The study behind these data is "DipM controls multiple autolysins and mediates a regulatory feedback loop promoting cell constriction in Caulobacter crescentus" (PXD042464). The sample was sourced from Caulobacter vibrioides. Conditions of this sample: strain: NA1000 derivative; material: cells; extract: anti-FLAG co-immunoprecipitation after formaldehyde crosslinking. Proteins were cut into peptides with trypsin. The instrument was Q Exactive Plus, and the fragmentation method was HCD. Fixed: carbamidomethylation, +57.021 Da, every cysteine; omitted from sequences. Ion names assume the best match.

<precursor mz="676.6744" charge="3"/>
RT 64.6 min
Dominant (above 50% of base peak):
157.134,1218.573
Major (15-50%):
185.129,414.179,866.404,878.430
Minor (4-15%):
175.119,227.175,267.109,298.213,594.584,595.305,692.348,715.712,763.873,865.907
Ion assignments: y10 1218.573 | a2 157.134 | b2 185.129 | y14(2+) M+1 866.404 | y6 878.430 | internal FEH 414.179 | y5 692.348 | y4 595.305 | y1 175.119 | internal EH 267.109 | b3 298.213 | y14(2+) 865.907 | internal LL 227.175
Candidate: ALLVFEHPAGDWPWAYR
Chance of being right: 90%
Mods: none; Chemical formula: C99H134N24O23; Calculated mass: 2027.0054 Da; Share of listed intensity explained: 91%; Bonds covered: 7 of 16; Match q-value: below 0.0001; Protein match: Aldose 1-epimerase (CCNA_03432, A0A0H3CCA0); Position in protein: 101-117; Organism: Caulobacter vibrioides; Measured neutral mass: 2027.001 Da